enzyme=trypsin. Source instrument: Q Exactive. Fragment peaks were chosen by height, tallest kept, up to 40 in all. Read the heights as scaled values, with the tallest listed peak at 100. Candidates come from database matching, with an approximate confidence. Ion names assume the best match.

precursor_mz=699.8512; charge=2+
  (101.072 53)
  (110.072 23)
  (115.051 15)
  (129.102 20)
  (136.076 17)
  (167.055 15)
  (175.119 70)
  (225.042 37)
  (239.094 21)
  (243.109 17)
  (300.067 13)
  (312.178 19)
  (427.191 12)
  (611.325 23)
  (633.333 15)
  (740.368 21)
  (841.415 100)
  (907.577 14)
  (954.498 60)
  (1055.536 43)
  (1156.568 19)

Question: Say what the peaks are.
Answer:
841.415 → y7
175.119 → y1
954.498 → y8
101.072 → Imm-Q
611.325 → y5
110.072 → Imm-H
740.368 → y6
312.178 → y2
243.109 → b3
115.051 → b2
427.191 → b5-H2O

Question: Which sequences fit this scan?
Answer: GGQTTLTEAEVHR (prob. 99%)

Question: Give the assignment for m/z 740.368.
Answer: The ion y6 accounts for m/z 740.368: the last 6 residues (EAEVHR), charge 1+.